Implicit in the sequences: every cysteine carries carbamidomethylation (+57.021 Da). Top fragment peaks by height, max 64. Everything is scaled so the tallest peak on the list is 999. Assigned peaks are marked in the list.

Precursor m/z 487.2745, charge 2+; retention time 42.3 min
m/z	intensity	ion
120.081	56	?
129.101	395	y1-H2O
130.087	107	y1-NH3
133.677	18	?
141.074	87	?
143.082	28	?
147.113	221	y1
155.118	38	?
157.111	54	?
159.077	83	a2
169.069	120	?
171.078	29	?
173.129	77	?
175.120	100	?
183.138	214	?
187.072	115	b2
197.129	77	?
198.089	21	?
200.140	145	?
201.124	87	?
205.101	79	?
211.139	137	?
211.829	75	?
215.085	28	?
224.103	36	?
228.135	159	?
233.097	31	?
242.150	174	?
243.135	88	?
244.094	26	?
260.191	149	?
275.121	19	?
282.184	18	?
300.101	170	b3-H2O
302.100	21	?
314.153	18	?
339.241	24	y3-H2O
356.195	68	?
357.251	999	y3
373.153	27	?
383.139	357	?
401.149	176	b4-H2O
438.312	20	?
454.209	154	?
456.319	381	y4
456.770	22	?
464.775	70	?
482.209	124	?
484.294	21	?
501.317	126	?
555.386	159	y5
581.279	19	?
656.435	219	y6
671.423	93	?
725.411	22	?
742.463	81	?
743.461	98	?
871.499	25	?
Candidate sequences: {"EGMTVVPLK": "99%"}
Mods: none | Calculated mass: 972.5314 Da | Bonds covered: 6 of 8 | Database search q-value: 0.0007 | From protein: SsrA-binding protein (smpB, Q57E95) | Residues: 105-113 | Protein's organism: Brucella abortus | Observed mass: 972.534 Da

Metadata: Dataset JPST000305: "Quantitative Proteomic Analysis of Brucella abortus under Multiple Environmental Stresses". The sample under study is from Brucella abortus. Experimental condition: strain: 104-M; material: cells. Protease for the digest: trypsin. Data were collected on Q Exactive.